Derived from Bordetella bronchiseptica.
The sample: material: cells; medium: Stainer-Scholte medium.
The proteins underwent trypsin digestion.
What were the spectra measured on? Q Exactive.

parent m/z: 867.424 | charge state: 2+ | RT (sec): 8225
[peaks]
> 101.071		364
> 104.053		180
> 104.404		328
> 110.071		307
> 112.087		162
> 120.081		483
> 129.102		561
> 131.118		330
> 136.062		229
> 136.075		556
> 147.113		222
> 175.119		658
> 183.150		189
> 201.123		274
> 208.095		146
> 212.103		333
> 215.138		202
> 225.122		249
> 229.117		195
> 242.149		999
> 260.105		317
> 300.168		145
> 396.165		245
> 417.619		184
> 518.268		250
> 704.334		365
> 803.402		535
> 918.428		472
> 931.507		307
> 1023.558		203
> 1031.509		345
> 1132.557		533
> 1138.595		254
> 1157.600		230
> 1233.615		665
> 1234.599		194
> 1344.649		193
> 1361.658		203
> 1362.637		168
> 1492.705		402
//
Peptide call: IQMQTTLDVADNTGAR
Match confidence: 99%
Close rivals: n/a
Cleavages seen: 10 of 15
Protein match: Large ribosomal subunit protein uL14 (rplN, Q7WRB3)
Position in protein: 2-17
Protein's organism: Bordetella bronchiseptica
Measured neutral mass: 1732.833 Da
Fragment matches: {"b2": 242.149, "y12": 1233.615, "y1": 175.119, "y8": 803.402, "y11": 1132.557, "y9": 918.428, "y14": 1492.705, "y7": 704.334, "Imm-Q": 101.071, "y10": 1031.509, "int. QM": 260.105, "int. LD-CO": 201.123, "y5": 518.268, "b2-NH3": 225.122, "y13": 1361.658, "int. TL": 215.138, "int. LD": 229.117, "y13-NH3": 1344.649, "Imm-M": 104.053, "Imm-R-NH3": 112.087}